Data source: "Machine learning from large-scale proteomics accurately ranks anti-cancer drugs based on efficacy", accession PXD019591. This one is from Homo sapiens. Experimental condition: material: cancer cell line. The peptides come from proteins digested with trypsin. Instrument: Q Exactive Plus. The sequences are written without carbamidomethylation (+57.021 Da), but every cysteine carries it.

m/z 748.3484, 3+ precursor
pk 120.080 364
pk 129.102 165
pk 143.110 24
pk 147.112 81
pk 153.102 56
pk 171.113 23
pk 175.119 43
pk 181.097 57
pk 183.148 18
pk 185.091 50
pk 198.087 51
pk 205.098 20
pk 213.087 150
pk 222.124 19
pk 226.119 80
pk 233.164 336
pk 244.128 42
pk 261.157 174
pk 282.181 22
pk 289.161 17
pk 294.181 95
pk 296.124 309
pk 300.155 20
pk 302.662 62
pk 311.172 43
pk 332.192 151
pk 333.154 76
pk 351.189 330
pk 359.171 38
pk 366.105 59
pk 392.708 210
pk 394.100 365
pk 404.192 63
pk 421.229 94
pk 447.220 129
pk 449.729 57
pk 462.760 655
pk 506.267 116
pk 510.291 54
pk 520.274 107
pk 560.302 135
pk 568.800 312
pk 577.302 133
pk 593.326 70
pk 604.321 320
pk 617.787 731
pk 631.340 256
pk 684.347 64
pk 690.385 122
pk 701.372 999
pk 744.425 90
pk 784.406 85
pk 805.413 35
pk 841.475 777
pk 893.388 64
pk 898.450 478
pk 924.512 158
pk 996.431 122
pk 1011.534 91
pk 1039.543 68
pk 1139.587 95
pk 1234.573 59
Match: FGQAATMEGIGAIGGT(ph)PPAFNR (very strong, 99%)
Mods: phosphorylation on T16
Elemental formula: C95H148N27O32PS
Calculated monoisotopic mass: 2242.0242 Da
Precursor error: -0.4 ppm
Share of listed intensity explained: 38%
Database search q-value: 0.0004
Protein: Non-POU domain-containing octamer-binding protein (NONO, Q15233)
Residues: 435-456
Fragment ions:
  120.08 immonium F
  175.12 y1
  205.10 b2
  226.12 int(AAT-H2O)
  244.13 int(AAT)
  289.16 y2
  300.16 int(EGI)
  302.66 y5^2+
  333.15 b3
  351.19 y6^2+
  392.71 y7-H3PO4^2+
  404.19 b4
  449.73 y9-H3PO4^2+
  506.27 y10-H3PO4^2+
  604.32 y5
  684.35 y6-NH3
  701.37 y6
  784.41 y7-H3PO4
  893.39 b9
  898.45 y9-H3PO4
  996.43 y9
  1011.53 y10-H3PO4
  1139.59 y12-H3PO4